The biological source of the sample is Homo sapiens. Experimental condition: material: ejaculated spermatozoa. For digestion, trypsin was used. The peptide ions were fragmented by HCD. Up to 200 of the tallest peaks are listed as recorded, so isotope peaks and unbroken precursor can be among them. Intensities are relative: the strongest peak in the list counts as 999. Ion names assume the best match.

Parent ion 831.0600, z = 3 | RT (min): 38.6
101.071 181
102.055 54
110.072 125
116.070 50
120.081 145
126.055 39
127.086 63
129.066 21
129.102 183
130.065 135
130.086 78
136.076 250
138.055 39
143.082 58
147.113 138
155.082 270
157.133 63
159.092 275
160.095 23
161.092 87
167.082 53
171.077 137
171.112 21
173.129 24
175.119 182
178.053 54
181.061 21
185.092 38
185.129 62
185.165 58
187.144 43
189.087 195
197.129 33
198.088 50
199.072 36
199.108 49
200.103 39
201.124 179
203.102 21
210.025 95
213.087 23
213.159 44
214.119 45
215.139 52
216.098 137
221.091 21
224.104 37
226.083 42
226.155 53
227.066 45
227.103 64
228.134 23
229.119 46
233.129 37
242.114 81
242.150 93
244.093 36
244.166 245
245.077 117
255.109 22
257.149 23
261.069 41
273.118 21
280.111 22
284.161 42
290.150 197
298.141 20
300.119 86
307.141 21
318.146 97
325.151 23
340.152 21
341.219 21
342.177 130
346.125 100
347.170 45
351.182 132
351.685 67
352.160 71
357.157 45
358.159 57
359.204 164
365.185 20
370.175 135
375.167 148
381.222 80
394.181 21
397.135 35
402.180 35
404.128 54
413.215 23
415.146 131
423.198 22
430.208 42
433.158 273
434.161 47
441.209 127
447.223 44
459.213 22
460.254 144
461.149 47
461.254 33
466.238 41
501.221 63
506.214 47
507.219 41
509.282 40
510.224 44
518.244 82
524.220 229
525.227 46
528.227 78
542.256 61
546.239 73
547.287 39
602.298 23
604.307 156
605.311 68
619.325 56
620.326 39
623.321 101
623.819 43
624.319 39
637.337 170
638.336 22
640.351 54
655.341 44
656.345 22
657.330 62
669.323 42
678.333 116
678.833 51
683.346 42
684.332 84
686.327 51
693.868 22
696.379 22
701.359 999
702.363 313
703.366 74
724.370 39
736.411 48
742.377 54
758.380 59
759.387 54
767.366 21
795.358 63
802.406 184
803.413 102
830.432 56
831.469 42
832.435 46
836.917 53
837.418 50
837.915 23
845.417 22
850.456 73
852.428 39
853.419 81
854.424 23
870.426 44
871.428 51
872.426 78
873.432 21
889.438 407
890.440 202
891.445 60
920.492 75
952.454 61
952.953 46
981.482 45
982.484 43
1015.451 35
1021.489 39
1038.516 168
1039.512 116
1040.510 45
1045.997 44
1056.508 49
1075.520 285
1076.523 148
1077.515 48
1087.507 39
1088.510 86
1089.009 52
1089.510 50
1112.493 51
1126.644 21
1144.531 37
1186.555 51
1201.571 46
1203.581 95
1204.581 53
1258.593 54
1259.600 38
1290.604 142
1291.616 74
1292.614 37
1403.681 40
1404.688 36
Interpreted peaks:
175.119,y1 +R
359.204,y3 +PS
460.254,y4 +T
547.287,y5 +S
604.307,y6 +G
701.359,y7 +P
351.182,y7 2+
802.406,y8 +T
889.438,y9 +S
1075.520,y10 +W
1203.581,y11 +Q
602.298,y11 2+
1290.604,y12 +S
1403.681,y13 +L
189.087,b2 +ST
433.158,b4 +ED
546.239,b5 +L
1201.571,b12
342.177,y3-NH3
683.346,y7-H2O
684.332,y7-NH3
871.428,y9-H2O
1186.555,y11-NH3
1021.489,y20-NH3 2+
171.077,b2-H2O
300.119,b3-H2O
415.146,b4-H2O
528.227,b5-H2O
161.092,a2
518.244,a5
127.086,int PG-CO
155.082,int PG
167.082,int PS-H2O
171.112,int TP-CO
173.129,int LS-CO
185.092,int PS
187.144,int TL-CO
197.129,int TL-H2O
198.088,int SQ-H2O
199.108,int TP
201.124,int LS
215.139,int TL
216.098,int SQ
224.104,int PGS-H2O
227.066,int ED-H2O
229.119,int DL
242.114,int PGS
245.077,int ED
340.152,int EDL-H2O
346.125,int TED
357.157,int WST-H2O
358.159,int EDL
375.167,int WST
402.180,int SQW
459.213,int TEDL
101.071,Imm-Q
102.055,Imm-E
159.092,Imm-W
160.095,Imm-W iso1
351.685,y7 2+ iso1
434.161,b4 iso1
461.254,y4 iso1
605.311,y6 iso1
702.363,y7 iso1
703.366,y7 iso2
803.413,y8 iso1
890.440,y9 iso1
891.445,y9 iso2
1076.523,y10 iso1
1204.581,y11 iso1
1291.616,y12 iso1
1292.614,y12 iso2
1404.688,y13 iso1
Proposed sequence: STEDLPGSQ(deam)ATLSQWSTPGSTPSR - 0.75; or STEDLPGSQATLSQWSTPGSTPSR as its M+1 isotope - 0.25
Either deamidation, or the instrument picked a heavier isotope.